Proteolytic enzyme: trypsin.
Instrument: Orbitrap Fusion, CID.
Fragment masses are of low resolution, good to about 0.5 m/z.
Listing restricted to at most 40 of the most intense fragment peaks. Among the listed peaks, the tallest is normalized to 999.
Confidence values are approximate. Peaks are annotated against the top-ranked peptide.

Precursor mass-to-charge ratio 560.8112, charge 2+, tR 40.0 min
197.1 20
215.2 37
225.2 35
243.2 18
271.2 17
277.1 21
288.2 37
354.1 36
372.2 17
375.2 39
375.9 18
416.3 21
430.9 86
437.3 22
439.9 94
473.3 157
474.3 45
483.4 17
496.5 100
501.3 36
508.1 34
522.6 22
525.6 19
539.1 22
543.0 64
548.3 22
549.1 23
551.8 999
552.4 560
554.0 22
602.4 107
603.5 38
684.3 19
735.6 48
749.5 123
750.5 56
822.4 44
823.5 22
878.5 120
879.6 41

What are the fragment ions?
y2 +LR (288.2), y3 +K (416.3), y4 +G (473.3), y5 +E (602.4), y6 +F (749.5), y6 2+ (375.2), y7 +E (878.5), y7 2+ (439.9), y8 2+ +L (496.5), b2 +EL (243.2), b3 +E (372.2), y2-NH3 (271.2), y7-H2O 2+ (430.9), b2-H2O (225.2), b3-H2O (354.1), b4-H2O (501.3), a2 (215.2), precursor-H2O 2+ (551.8), y4 isotope (474.3), y5 isotope (603.5), y6 isotope (750.5), y7 isotope (879.6)

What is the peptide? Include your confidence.
ELEFEGKLR - near certain